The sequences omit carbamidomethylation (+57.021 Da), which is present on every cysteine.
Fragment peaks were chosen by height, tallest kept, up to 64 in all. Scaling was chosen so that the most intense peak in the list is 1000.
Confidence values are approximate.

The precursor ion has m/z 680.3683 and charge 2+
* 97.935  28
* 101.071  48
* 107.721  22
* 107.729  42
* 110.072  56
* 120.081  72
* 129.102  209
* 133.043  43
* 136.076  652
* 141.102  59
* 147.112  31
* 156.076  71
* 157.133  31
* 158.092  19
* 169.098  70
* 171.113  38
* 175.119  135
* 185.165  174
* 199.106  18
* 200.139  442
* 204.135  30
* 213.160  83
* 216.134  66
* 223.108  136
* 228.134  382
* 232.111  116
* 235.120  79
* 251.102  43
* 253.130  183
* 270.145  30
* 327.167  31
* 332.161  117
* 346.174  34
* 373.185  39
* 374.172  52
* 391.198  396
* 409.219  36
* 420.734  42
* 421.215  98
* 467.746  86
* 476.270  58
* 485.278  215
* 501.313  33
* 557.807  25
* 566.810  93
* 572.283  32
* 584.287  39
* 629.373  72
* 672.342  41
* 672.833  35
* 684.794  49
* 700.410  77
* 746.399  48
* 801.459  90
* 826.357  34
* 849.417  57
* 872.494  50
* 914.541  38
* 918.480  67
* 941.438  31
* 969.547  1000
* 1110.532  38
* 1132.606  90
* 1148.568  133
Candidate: NLYPATAQVNIR, probability 0.90
Modifications: none
Mass error: -6.3 ppm
Matched intensity: 63%
Backbone bonds with an ion: 8 of 11
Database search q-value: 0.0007
From protein: BIG2 domain-containing protein (NEMVEDRAFT_v1g243793, A7S9N9)
Annotated peaks: {"y1": 175.12, "y4": 501.31, "y5": 629.37, "y6": 700.41, "y7": 801.46, "y8": 872.49, "y9": 969.55, "y9^2+": 485.28, "y10": 1132.61, "y10^2+": 566.81, "b2": 228.13, "b3": 391.20, "y1-NH3": 158.09, "y9-H2O^2+": 476.27, "y10-H2O^2+": 557.81, "b3-H2O": 373.19, "b3-NH3": 374.17, "a2": 200.14, "internal-PA-CO": 141.10, "internal-PA": 169.10, "internal-PAT": 270.15, "internal-YPA": 332.16, "imm(Q)": 101.07, "imm(Y)": 136.08}

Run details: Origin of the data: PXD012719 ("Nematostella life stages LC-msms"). Sample: Nematostella vectensis. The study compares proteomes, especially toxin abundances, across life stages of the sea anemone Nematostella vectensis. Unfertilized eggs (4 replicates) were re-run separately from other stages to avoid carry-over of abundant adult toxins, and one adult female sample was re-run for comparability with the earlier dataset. Protein digestion was performed with trypsin. Acquired on Q Exactive with HCD.